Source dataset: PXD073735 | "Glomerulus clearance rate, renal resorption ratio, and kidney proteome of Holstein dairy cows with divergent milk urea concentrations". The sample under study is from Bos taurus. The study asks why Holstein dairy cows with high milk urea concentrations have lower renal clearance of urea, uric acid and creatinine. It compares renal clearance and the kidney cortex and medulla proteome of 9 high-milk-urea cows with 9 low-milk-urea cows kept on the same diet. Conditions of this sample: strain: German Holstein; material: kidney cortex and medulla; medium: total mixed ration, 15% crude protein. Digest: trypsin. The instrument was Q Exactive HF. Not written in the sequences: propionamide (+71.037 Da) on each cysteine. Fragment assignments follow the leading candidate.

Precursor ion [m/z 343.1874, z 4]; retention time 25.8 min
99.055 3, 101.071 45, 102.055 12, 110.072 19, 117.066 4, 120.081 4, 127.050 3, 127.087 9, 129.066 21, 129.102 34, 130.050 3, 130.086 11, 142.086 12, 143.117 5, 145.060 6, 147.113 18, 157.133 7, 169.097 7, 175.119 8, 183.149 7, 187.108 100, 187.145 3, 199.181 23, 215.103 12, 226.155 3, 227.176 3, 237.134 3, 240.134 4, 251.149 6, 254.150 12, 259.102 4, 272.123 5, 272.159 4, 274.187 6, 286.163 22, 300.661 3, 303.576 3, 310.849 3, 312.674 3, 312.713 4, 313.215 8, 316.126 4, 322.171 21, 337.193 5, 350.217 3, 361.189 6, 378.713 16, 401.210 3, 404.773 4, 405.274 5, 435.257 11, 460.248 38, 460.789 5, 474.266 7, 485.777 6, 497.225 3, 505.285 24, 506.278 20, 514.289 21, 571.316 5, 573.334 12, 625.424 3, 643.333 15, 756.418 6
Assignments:
mz,ion
101.071,int. GA-CO
110.072,imm. H
129.066,int. GA
129.102,y1-H2O
130.086,y1-NH3
147.113,y1
187.108,a2
199.181,int. LL-CO
215.103,b2
227.176,int. LL
251.149,int. LH
254.150,int. GTL-H2O
272.123,b3
272.159,int. GTL
322.171,y5 2+
378.713,y6 2+
435.257,y7 2+
485.777,y8 2+
497.225,int. HGCK
505.285,y9-H2O 2+
506.278,y4
514.289,y9 2+
643.333,y5
756.418,y6
Possible peptides:
1) DVGAGTLLHGCKK (0.99)
Mods: only the fixed ones
Formula: C58H100N18O18S
Calculated monoisotopic mass: 1368.7184 Da
Error: +1.5 ppm
Intensity explained: 63%
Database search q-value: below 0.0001
Source protein: Cytosolic non-specific dipeptidase (CNDP2, Q3ZC84)
Protein positions: 290-302
Organism: Bos taurus
Precursor neutral mass: 1368.720 Da
Residues the ladder does not order: D1-V2, G10-K12